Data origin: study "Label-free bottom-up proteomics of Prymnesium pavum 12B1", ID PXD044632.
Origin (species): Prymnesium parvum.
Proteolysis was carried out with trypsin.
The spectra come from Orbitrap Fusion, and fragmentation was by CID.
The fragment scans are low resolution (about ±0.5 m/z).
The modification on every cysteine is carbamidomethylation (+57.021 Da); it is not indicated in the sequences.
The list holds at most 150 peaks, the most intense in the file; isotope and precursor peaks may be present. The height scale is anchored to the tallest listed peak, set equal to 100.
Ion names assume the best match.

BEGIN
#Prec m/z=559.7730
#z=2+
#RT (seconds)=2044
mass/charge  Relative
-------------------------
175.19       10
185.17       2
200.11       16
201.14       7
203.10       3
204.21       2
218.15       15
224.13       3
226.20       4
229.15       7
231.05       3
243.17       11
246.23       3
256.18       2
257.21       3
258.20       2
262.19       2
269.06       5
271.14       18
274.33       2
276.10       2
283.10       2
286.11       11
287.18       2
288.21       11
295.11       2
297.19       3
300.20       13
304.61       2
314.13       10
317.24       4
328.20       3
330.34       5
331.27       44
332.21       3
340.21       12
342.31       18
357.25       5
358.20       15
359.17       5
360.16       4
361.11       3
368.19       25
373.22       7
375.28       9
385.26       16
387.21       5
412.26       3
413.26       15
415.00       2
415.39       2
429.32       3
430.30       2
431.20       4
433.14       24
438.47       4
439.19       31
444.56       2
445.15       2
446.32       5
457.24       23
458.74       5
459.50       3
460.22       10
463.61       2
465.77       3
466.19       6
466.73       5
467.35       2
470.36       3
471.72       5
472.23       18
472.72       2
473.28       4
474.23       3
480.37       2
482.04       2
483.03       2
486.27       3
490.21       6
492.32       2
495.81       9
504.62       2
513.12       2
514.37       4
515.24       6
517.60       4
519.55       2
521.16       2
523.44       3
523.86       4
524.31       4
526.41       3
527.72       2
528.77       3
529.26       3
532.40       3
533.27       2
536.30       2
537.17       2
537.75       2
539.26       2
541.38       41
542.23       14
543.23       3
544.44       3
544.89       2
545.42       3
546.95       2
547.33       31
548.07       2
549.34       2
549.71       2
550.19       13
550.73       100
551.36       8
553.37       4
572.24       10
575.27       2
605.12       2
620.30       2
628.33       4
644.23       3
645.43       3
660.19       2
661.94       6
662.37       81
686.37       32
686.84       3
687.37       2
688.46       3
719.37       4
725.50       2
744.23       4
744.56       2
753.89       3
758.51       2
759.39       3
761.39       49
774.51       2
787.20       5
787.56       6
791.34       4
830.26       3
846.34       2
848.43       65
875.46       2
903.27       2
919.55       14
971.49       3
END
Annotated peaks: 175.19: y1; 200.11: b3; 243.17: a4; 271.14: b4; 288.21: y2; 340.21: b5-H2O; 357.25: y3-H2O; 358.20: b5; 375.28: y3; 439.19: b6-H2O; 457.24: b6; 460.22: y9²⁺; 472.23: y4-H2O; 490.21: y4; 495.81: y10²⁺; 547.33: y5; 550.73: parent-H2O²⁺; 572.24: b7; 662.37: y6; 761.39: y7; 848.43: y8; 919.55: y9
Rank 1: AGAASVDGDSLR - secure
Modified residues: none
Elemental formula: C44H75N15O19
Calculated monoisotopic mass: 1117.5364 Da
Cleavages seen: 10 of 11
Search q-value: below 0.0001
Source protein: Mannosylglycerate hydrolase MGH1-like glycoside hydrolase domain-containing protein (AB1Y20_011230, A0AB34INP6)
Protein positions: 302-313
Organism: Prymnesium parvum
Residues the ladder does not order: A1-G2